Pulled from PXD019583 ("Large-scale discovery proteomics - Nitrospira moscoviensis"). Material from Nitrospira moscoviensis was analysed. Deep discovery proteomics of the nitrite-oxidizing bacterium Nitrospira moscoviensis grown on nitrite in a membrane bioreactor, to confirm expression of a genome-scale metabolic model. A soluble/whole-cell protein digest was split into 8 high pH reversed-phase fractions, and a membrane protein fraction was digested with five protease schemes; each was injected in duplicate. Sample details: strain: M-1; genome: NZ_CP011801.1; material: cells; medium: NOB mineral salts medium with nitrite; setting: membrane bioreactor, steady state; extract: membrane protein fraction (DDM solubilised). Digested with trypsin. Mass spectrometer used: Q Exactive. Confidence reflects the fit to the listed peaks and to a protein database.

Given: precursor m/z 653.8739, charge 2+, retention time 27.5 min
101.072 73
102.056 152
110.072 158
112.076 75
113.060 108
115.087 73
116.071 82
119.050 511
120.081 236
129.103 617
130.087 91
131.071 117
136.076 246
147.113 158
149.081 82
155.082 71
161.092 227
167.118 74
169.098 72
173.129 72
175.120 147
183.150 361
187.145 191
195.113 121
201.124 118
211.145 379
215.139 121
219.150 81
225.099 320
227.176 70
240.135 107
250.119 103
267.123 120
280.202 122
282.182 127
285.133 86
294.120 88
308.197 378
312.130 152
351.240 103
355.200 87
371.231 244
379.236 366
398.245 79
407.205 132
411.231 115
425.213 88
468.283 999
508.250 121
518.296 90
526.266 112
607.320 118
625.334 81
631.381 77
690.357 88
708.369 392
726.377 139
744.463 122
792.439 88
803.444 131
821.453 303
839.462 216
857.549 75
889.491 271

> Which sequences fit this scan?
SHSITVTLPPLAA [firm]

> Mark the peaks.
161.09	y2
371.23	y4
468.28	y5
225.10	b2
312.13	b3
425.21	b4
526.27	b5
625.33	b6
726.38	b7
839.46	b8
294.12	b3-H2O
407.21	b4-H2O
508.25	b5-H2O
607.32	b6-H2O
708.37	b7-H2O
821.45	b8-H2O
411.23	b8-H2O 2+
282.18	PLA internal
308.20	LPP internal
379.24	PPLA internal
110.07	H immonium